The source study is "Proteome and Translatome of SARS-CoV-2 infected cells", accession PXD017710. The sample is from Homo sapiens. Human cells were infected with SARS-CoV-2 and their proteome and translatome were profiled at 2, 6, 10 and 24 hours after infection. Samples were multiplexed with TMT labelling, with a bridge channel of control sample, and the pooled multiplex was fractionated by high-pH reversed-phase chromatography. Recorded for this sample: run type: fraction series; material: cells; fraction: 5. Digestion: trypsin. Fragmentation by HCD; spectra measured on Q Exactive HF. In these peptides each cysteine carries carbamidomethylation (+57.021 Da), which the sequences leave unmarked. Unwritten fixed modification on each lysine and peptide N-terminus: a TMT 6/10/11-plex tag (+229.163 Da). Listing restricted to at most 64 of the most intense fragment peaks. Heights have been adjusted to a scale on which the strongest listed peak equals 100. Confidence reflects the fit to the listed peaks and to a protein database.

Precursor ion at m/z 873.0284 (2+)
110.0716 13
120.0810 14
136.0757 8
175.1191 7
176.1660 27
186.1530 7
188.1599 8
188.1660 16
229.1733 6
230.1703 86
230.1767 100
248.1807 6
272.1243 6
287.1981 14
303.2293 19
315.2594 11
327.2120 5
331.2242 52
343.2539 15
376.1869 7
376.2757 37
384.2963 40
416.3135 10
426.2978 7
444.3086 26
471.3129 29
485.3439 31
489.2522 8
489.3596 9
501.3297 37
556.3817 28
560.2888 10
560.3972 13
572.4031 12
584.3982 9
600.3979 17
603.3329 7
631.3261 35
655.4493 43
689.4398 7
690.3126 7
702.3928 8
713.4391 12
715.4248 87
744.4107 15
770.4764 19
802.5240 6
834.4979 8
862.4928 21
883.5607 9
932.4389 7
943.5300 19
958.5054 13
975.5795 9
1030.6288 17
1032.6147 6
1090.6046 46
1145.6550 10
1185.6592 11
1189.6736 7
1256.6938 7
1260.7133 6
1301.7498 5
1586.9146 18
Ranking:
#1 LQLETEIEALK - secure
Modified residues: only the fixed ones | Elemental formula: C73[13C]8H139N15[15N]2O24 | Calculated monoisotopic mass: 1744.0388 Da | Precursor mass error: +2.0 ppm | Explained intensity: 23% | Bonds covered: 9 of 10 | From protein: Keratin, type I cytoskeletal 18 (KRT18, P05783) | Taxon: Homo sapiens
Ion assignments:
110.0716 13 unknown
120.0810 14 unknown
136.0757 8 unknown
175.1191 7 unknown
176.1660 27 unknown
186.1530 7 unknown
188.1599 8 unknown
188.1660 16 unknown
229.1733 6 unknown
230.1703 86 whole tag
230.1767 100 unknown
248.1807 6 unknown
272.1243 6 unknown
287.1981 14 unknown
303.2293 19 unknown
315.2594 11 a(1)
327.2120 5 unknown
331.2242 52 unknown
343.2539 15 b(1)
376.1869 7 unknown
376.2757 37 y(1)
384.2963 40 unknown
416.3135 10 unknown
426.2978 7 unknown
444.3086 26 unknown
471.3129 29 b(2)
485.3439 31 unknown
489.2522 8 unknown
489.3596 9 y(2)
501.3297 37 unknown
556.3817 28 unknown
560.2888 10 unknown
560.3972 13 y(3)
572.4031 12 unknown
584.3982 9 b(3)
600.3979 17 unknown
603.3329 7 unknown
631.3261 35 unknown
655.4493 43 unknown
689.4398 7 y(4)
690.3126 7 unknown
702.3928 8 unknown
713.4391 12 b(4)
715.4248 87 unknown
744.4107 15 unknown
770.4764 19 unknown
802.5240 6 y(5)
834.4979 8 unknown
862.4928 21 unknown
883.5607 9 unknown
932.4389 7 unknown
943.5300 19 b(6)
958.5054 13 unknown
975.5795 9 unknown
1030.6288 17 unknown
1032.6147 6 y(7)
1090.6046 46 unknown
1145.6550 10 unknown
1185.6592 11 b(8)
1189.6736 7 unknown
1256.6938 7 b(9)
1260.7133 6 unknown
1301.7498 5 unknown
1586.9146 18 unknown